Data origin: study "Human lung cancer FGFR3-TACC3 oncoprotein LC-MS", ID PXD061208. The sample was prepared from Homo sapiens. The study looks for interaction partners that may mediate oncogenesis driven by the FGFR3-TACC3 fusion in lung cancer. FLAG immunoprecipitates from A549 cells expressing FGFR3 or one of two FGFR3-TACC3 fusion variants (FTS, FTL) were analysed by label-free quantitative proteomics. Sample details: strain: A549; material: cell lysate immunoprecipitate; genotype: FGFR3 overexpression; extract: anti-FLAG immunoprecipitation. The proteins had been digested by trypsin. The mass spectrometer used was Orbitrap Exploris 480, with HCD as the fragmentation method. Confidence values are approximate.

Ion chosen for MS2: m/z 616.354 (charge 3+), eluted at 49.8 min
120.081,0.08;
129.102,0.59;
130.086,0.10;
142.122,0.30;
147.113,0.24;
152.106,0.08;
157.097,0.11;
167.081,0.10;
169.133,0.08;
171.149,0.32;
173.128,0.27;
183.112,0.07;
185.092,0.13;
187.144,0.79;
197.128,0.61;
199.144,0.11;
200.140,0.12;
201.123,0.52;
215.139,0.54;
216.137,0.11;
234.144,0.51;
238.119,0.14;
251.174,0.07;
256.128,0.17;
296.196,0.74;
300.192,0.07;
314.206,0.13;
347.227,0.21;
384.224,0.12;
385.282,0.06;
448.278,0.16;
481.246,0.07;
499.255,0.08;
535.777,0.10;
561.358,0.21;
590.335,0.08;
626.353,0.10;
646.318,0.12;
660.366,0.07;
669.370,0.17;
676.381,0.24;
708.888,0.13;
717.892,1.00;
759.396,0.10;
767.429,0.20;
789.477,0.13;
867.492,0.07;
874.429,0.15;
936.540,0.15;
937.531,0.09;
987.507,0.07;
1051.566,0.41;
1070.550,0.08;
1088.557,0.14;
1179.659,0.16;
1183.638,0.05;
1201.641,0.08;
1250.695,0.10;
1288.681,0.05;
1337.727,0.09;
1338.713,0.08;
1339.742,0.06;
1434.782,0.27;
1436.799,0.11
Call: ITVVPSAKDFIDLTLSK
Confidence: very strong
Also possible: none found
PTMs: none | Theoretical neutral mass: 1846.0452 Da | Share of listed intensity explained: 84% | Source protein: GTP-binding protein 4 (GTPBP4, Q9BZE4) | Location: 9-25 | Organism: Homo sapiens | Residues the ladder does not order: none
Annotated peaks:
- 147.113: y1
- 234.144: y2
- 347.227: y3
- 448.278: y4
- 561.358: y5
- 676.381: y6
- 789.477: y7
- 936.540: y8
- 1051.566: y9
- 1179.659: y10
- 590.335: y10^2+
- 1250.695: y11
- 1337.727: y12
- 669.370: y12^2+
- 1434.782: y13
- 717.892: y13^2+
- 767.429: y14^2+
- 867.492: y16^2+
- 215.139: b2
- 314.206: b3
- 129.102: y1-H2O
- 130.086: y1-NH3
- 216.137: y2-H2O
- 660.366: y12-H2O^2+
- 708.888: y13-H2O^2+
- 197.128: b2-H2O
- 296.196: b3-H2O
- 187.144: a2
- 157.097: PS-CO internal
- 167.081: PS-H2O internal
- 171.149: VV-CO internal
- 173.128: TV-CO internal
- 183.112: TV-H2O internal
- 185.092: PS internal
- 199.144: VV internal
- 200.140: AK internal
- 201.123: TV internal
- 238.119: PSA-H2O internal
- 256.128: PSA internal
- 300.192: TVV internal
- 384.224: PSAK internal
- 646.318: PSAKDF internal
- 120.081: immonium F